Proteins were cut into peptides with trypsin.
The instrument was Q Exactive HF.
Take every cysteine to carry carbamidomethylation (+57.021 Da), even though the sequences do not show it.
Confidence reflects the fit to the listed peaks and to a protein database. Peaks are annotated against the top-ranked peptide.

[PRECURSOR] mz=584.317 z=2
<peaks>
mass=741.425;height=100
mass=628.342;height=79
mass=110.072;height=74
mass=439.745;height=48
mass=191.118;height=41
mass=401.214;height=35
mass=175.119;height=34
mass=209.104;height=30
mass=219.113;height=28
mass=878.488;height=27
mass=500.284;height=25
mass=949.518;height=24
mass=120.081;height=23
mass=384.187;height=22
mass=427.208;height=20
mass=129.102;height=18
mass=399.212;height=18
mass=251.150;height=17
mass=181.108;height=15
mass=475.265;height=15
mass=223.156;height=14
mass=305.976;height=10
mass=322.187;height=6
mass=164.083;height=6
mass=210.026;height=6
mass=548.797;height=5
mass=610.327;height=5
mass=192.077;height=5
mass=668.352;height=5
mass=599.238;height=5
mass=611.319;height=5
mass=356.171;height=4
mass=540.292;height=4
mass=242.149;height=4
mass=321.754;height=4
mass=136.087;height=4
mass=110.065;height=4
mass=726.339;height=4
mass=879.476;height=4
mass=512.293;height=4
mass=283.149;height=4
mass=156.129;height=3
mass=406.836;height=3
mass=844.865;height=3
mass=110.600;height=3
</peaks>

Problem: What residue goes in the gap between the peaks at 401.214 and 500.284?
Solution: Subtraction gives 99.070, which matches the residue mass of valine (V) (99.068).

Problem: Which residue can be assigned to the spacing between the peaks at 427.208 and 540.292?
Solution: The distance between the peaks is 113.084, which fits the residue mass of leucine or isoleucine (L/I), 113.084.

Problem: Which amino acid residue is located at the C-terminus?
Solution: It is arginine (R).

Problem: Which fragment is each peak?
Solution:
175.119: y1
401.214: y3
500.284: y4
628.342: y5
741.425: y6
878.488: y7
439.745: y7 2+
949.518: y8
475.265: y8 2+
548.797: y9 2+
219.113: b2
427.208: b4
540.292: b5
668.352: b6
384.187: y3-NH3
610.327: y5-H2O
611.319: y5-NH3
191.118: a2
399.212: a4
181.108: int AH-CO
209.104: int AH
223.156: int HL-CO
242.149: int LQ
251.150: int HL
322.187: int AHL
356.171: int FAH
110.072: H immonium
120.081: F immonium

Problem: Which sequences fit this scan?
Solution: AFAHLQVPER, 99%